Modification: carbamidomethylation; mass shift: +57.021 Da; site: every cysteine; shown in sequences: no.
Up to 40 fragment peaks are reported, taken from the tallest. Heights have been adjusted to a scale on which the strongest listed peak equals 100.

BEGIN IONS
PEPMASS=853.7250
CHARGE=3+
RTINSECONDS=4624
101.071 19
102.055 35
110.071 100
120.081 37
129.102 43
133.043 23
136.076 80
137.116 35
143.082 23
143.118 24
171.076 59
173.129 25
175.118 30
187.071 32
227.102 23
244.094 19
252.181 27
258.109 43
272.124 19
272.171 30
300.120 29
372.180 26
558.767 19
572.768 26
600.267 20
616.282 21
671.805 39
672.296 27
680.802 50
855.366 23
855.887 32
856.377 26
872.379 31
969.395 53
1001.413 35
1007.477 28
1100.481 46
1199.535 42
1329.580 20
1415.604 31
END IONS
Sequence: (+42.01)-EKTKEEYGHSEVVEYYCNPR (0.90)
Modified residues: acetylation on the N-terminus
Precursor mass error: +5.8 ppm
Intensity explained: 44%
Bond coverage: 9 of 19
Taxon: Homo sapiens
Order not fixed by the main ion series: E1-G8, Y15-N18
Peak annotations: 110.071 -> imm(H), 136.076 -> imm(Y), 680.802 -> b11^2+, 1100.481 -> y8, 671.805 -> b11-H2O^2+, 1001.413 -> y7, 102.055 -> imm(E), 872.379 -> y6, 175.118 -> y1, 272.171 -> y2, 1007.477 -> b8, 672.296 -> b11-NH3^2+, 572.768 -> b9^2+, 133.043 -> imm(C(cam)), 616.282 -> b10^2+

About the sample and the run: Species: Homo sapiens. The sample: material: breast tumour tissue (FFPE) spiked with super-SILAC mix. Proteins were subjected to digestion with trypsin. Peptide fragmentation: HCD.